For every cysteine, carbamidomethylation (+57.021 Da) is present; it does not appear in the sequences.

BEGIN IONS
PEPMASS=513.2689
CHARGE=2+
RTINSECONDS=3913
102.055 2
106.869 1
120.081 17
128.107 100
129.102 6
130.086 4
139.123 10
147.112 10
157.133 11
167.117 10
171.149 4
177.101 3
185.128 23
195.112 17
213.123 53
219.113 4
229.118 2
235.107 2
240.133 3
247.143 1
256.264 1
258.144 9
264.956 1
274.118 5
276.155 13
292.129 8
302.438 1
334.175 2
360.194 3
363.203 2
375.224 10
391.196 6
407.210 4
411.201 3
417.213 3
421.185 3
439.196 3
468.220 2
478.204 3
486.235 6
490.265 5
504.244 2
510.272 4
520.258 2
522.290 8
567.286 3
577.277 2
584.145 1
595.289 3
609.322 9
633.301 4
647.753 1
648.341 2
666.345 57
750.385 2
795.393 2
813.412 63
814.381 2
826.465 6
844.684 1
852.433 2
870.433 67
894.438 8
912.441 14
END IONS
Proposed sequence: [+42.0106]-IGFGSFVEK (98%)
Calculated mass: 1024.5229 Da
Precursor error: +0.3 ppm
Explained intensity: 82%
Residues whose order the peaks leave open: none
Peak labels:
* 147.112 = y1+
* 276.155 = y2+
* 375.224 = y3+
* 522.290 = y4+
* 609.322 = y5+
* 666.345 = y6+
* 813.412 = y7+
* 407.210 = y7++
* 870.433 = y8+
* 213.123 = b2+
* 360.194 = b3+
* 417.213 = b4+
* 504.244 = b5+
* 750.385 = b7+
* 129.102 = y1-H2O+
* 130.086 = y1-NH3+
* 258.144 = y2-H2O+
* 195.112 = b2-H2O+
* 486.235 = b5-H2O+
* 633.301 = b6-H2O+
* 128.107 = a1+
* 185.128 = a2+
* 229.118 = int(VE)
* 235.107 = int(SF)
* 247.143 = int(FV)
* 274.118 = int(FGS-H2O)
* 292.129 = int(FGS)
* 334.175 = int(SFV)
* 391.196 = int(GSFV)
* 439.196 = int(FGSF)
* 102.055 = imm. E
* 120.081 = imm. F

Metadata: The specimen is from Homo sapiens. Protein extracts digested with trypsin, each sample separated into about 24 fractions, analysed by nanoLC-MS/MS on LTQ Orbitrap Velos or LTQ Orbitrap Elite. Digestion protease: trypsin. Which fragmentation method? HCD.